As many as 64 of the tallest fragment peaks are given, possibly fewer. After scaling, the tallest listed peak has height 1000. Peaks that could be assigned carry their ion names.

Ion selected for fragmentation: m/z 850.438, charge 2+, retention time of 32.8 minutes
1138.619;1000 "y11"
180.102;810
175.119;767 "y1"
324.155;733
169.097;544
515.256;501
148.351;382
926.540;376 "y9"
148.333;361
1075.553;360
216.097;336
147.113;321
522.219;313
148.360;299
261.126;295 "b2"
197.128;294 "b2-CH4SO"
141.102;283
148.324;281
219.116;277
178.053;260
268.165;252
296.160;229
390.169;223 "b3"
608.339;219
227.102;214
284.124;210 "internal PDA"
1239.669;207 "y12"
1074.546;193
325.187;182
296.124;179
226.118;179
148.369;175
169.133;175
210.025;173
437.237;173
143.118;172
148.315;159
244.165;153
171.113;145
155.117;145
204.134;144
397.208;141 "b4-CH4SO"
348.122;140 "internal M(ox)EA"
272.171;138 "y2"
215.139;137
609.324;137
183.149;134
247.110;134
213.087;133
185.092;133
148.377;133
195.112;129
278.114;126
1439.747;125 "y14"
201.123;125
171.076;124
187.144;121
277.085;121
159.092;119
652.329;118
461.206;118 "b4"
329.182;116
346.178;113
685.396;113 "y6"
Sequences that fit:
  LM(ox)EATPDAGIIQTAPR: high
Molecular formula: C72H122N20O25S
Monoisotopic mass: 1698.8611 Da
Bonds covered: 8 of 15
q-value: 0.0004
Observed mass: 1698.861 Da
Order not fixed by the main ion series: L1-M2, P6-D7, A8-I10, I11-A14

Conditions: The protease here was trypsin. Precursors were fragmented using HCD; instrument: Orbitrap Fusion Lumos.